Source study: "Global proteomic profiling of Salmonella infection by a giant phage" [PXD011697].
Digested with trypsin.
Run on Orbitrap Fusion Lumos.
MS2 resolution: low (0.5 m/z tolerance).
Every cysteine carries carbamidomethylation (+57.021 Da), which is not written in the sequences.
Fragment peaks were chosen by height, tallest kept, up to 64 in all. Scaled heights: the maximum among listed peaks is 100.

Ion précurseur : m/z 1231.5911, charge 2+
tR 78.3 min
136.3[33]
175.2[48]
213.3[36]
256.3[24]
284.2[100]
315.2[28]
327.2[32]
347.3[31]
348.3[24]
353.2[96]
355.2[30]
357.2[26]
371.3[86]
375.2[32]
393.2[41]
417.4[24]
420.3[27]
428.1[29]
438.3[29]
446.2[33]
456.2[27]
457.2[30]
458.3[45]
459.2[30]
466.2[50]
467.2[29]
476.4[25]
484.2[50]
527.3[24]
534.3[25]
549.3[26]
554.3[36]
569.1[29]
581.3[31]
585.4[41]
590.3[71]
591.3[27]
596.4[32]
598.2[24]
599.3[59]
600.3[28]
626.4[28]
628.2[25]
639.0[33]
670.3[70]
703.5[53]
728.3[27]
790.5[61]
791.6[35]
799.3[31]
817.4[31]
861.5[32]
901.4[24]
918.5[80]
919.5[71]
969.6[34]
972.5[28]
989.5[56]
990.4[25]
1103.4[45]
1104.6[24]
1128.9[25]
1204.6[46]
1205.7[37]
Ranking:
#1 DPASLDAM(+15.99)NTLLTNAGASLNEAEK (99%)
Mods: oxidation on M8
Calculated monoisotopic mass: 2461.1642 Da
Error: +1.4 ppm
Annotated peaks:
| m/z | ion |
|---|---|
| 213.3 | b2 |
| 256.3 | a3 |
| 284.2 | b3 |
| 347.3 | y3 |
| 353.2 | b4-H2O |
| 371.3 | b4 |
| 456.2 | a5 |
| 466.2 | b5-H2O |
| 476.4 | y4 |
| 484.2 | b5 |
| 581.3 | b6-H2O |
| 590.3 | y5 |
| 591.3 | y5 isotope |
| 599.3 | b6 |
| 600.3 | b6 isotope |
| 670.3 | b7 |
| 703.5 | y6 |
| 790.5 | y7 |
| 791.6 | y7 isotope |
| 799.3 | b8-H2O |
| 817.4 | b8 |
| 861.5 | y8 |
| 901.4 | y9-NH3 |
| 918.5 | y9 |
| 972.5 | y10-NH3 |
| 989.5 | y10 |
| 990.4 | y10 isotope |
| 1103.4 | y11 |
| 1104.6 | y11 isotope |
| 1204.6 | y12 |
| 1205.7 | y12 isotope |